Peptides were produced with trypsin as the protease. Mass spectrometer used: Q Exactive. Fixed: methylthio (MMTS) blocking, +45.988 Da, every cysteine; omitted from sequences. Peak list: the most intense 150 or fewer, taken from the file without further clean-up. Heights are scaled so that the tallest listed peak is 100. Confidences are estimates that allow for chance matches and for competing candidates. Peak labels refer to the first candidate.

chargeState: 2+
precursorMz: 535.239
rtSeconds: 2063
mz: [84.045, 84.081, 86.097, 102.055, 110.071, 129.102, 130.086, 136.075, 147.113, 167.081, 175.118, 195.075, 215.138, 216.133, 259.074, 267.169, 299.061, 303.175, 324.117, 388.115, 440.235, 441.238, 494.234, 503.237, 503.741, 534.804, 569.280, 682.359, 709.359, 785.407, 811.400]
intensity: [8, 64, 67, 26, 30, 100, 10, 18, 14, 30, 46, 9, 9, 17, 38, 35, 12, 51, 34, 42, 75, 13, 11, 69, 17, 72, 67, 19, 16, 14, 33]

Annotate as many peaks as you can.
175.12 (y1) | 303.18 (y2) | 440.24 (y3) | 569.28 (y4) | 682.36 (y5) | 811.40 (y6) | 259.07 (b2) | 388.12 (b3) | 195.08 (b2-CH4SO) | 324.12 (b3-CH4SO) | 84.05 (a1) | 503.24 (precursor-CH4SO(2+)) | 86.10 (L/I immonium) | 102.06 (E immonium) | 110.07 (H immonium) | 441.24 (y3 isotope) | 503.74 (precursor-CH4SO(2+) isotope)

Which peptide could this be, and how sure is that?
#1 [Gln->pyro-Glu]-QM[Oxidation]ELEHQR (confidence 99%)

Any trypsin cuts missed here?
Zero.

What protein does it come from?
Exocyst complex component SEC3 (SEC3, P33332), residues 376 to 383.